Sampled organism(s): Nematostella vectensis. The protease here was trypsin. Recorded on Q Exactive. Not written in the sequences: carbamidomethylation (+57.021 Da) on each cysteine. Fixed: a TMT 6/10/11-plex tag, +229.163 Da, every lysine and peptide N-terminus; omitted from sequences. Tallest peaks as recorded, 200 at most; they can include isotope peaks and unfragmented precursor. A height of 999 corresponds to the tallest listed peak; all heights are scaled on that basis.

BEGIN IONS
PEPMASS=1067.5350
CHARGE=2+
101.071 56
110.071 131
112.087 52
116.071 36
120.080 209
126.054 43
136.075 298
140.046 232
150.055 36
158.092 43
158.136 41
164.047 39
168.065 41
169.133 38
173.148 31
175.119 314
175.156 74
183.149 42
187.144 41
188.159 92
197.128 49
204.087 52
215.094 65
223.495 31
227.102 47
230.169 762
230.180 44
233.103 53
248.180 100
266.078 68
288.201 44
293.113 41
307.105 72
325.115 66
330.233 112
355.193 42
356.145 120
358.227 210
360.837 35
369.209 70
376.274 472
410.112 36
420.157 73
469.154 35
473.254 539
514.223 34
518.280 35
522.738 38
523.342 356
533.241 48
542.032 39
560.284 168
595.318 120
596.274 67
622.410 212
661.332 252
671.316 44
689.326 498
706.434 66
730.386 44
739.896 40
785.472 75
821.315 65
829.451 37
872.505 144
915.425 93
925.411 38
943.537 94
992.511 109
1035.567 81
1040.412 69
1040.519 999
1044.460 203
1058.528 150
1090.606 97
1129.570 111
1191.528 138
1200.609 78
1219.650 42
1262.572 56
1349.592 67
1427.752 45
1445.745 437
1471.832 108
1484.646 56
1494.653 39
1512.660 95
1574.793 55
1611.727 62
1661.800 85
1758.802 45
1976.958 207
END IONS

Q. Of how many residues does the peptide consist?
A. It has 14 residues.

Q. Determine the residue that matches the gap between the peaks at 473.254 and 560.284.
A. The step is 87.030; serine (S) has residue mass 87.032 and matches it.

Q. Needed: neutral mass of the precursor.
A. 2133.055 Da, which is the difference m/z − 1.00728 multiplied by 2.

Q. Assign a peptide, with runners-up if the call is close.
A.
1. QDSEPEEFASYVFK (prob. 0.90)

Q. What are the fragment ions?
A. [(101.07, "Q immonium"), (120.08, "F immonium"), (136.08, "Y immonium"), (227.10, "internal EP"), (230.17, "intact tag"), (330.23, "a1"), (356.15, "internal EPE"), (358.23, "b1"), (376.27, "y1"), (473.25, "b2"), (523.34, "y2"), (560.28, "b3"), (622.41, "y3"), (661.33, "a4"), (671.32, "b4-H2O"), (689.33, "b4"), (785.47, "y4"), (872.51, "y5"), (915.43, "b6"), (943.54, "y6"), (1044.46, "b7"), (1058.53, "precursor-H2O 2+"), (1090.61, "y7"), (1191.53, "b8"), (1219.65, "y8"), (1262.57, "b9"), (1349.59, "b10"), (1445.75, "y10"), (1494.65, "b11-H2O"), (1512.66, "b11"), (1574.79, "y11"), (1611.73, "b12"), (1661.80, "y12"), (1758.80, "b13")]

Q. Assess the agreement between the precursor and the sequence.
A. Calculated m/z 1067.5409 implies an error of -5.5 ppm.

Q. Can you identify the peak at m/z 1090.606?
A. m/z 1090.606 is assigned as y7, that is, the last 7 residues (FASYVFK), charge 1+.

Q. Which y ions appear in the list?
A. y1, y2, y3, y4, y5, y6, y7, y8, y10, y11 and y12.

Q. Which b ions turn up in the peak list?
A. b1, b2, b3, b4, b6, b7, b8, b9, b10, b11, b12 and b13.